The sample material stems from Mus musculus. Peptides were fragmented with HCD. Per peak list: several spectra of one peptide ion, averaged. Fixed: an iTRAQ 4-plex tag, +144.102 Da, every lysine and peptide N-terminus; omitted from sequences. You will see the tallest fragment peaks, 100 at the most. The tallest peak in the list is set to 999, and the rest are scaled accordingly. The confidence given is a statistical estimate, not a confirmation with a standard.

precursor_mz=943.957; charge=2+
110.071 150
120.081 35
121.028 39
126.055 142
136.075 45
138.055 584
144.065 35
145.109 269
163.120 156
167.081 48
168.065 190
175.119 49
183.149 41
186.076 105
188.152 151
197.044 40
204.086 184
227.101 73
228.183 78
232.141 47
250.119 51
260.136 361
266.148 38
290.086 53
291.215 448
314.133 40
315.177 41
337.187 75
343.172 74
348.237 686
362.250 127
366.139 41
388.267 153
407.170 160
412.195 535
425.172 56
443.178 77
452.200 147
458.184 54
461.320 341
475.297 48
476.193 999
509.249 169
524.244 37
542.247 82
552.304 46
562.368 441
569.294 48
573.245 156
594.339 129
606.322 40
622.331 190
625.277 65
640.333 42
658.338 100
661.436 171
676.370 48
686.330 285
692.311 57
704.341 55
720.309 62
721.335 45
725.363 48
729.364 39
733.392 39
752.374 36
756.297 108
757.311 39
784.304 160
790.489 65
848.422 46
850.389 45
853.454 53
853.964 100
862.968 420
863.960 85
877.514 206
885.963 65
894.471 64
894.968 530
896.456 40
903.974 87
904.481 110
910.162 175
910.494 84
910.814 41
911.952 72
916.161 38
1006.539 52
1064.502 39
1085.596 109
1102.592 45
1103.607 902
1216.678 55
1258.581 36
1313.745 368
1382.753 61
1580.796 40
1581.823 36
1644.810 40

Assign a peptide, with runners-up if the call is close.
DM(ox)S(ph)PLPESEVTLGK
Est. probability: 0.99

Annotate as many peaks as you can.
tag ion at 145.109, internal-PE at 227.101, a1 at 232.141, b1 at 260.136, y1 at 291.215, internal-PES at 314.133, b2-CH4SO at 343.172, y2 at 348.237, b2 at 407.170, internal-PESE at 443.178, y3 at 461.320, b3-H3PO4 at 476.193, internal-PESEV at 542.247, y9^2 at 552.304, y4 at 562.368, b4-H3PO4 at 573.245, y5 at 661.436, b5-H3PO4 at 686.330, b5-CH4SO at 720.309, b5 at 784.304, y7 at 877.514, precursor-H3PO4^2 at 894.968, precursor-CH4SO^2 at 911.952, y9-H2O at 1085.596, y9 at 1103.607, y11 at 1313.745, y12-H3PO4 at 1382.753

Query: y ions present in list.
y1, y2, y3, y4, y5, y7, y9 and y11.